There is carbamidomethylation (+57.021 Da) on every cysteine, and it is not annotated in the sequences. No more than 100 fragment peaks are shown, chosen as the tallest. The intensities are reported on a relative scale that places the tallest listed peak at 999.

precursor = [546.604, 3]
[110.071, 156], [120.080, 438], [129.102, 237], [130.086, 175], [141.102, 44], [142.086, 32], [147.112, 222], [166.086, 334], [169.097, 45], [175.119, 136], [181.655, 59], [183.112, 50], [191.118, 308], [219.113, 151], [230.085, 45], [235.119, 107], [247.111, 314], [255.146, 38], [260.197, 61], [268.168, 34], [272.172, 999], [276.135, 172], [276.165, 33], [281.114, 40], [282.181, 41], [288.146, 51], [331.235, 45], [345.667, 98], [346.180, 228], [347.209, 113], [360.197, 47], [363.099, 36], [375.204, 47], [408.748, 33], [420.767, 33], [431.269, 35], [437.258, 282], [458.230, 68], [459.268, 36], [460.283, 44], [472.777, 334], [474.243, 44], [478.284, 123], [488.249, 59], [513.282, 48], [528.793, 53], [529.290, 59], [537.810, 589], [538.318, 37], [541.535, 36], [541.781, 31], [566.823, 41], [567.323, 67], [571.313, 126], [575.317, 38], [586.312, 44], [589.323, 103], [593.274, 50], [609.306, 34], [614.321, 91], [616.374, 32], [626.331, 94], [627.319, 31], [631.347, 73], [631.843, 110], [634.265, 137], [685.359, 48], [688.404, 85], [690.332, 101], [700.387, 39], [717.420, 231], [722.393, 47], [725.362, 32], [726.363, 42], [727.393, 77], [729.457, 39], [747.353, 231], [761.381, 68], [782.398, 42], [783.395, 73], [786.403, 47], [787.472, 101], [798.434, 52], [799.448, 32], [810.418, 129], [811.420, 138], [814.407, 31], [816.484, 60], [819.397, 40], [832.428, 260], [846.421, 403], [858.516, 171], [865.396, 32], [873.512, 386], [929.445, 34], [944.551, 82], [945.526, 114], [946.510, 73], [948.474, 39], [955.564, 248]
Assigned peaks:
ion	m/z
immonium H	110.071
y1	175.119
y6++	345.667
y5	593.274
y6-CH4SO	626.331
y6	690.332
b7	722.393
b9	948.474
ID: LTGEHLAPEPAEM(ox)AR
Match probability: 0.80
Alternative assignments: none of these (confidence 0.20)
Apparently also in the isolation window: FAGVKEEAIK, charge 2, m/z 546.31; its peaks: y1 147.112, b2 219.113, y2 260.197, b3 276.135, y3 331.235, b4 375.204, y5 589.323, y6 717.420, b7 761.381, y7 816.484, b8 832.428, y8 873.512, y9 944.551

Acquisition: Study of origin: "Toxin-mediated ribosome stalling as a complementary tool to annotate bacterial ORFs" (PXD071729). Sample source (organism): Mycobacterium tuberculosis H37Rv. Enzyme: trypsin. Instrument for these spectra: Orbitrap Eclipse.